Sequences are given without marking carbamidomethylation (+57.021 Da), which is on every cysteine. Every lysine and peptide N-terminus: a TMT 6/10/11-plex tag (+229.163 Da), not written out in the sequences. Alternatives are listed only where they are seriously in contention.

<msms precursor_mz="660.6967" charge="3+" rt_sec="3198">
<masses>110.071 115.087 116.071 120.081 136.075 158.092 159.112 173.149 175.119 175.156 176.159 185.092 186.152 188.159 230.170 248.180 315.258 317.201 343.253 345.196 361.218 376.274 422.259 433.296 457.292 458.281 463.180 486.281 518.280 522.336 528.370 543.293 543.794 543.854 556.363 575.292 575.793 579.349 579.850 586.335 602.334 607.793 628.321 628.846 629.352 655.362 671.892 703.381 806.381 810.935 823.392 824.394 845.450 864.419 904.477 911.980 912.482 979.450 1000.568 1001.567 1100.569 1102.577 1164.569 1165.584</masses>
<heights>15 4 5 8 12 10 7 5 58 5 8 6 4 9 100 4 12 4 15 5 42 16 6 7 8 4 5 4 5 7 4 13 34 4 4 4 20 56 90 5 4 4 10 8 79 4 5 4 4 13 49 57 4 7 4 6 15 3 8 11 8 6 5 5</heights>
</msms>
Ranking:
* LNVKEDPSYDSVR [95%]
Chemical formula: C81[13C]8H144N20[15N]2O28 | Calculated mass: 1979.0730 Da | Precursor mass error: -2.4 ppm | Order not fixed by the main ion series: K4-D6, P7-D10, S11-V12
Marked peaks: [(136.075, "immonium Y"), (158.092, "y1-NH3"), (175.119, "y1"), (230.170, "intact tag"), (315.258, "a1"), (343.253, "b1"), (361.218, "y3"), (457.292, "b2"), (463.180, "internal DPSY"), (528.370, "a3"), (556.363, "b3"), (579.349, "b6++"), (602.334, "internal KED"), (823.392, "y7")]

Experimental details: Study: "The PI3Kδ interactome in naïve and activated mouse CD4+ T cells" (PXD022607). Organism of origin: Mus musculus. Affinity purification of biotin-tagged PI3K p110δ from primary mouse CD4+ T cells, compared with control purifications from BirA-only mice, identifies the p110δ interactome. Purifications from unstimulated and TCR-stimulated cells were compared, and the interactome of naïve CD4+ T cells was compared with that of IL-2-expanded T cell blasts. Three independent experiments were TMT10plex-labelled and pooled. Sample details: material: CD4+ T cell blasts; extract: streptavidin affinity purification; mixed: p110δ-AviTag vs control pull-down, unstimulated vs TCR-stimulated. The protease used was trypsin. The mass spectrometer used was Q Exactive Plus, with HCD as the fragmentation method.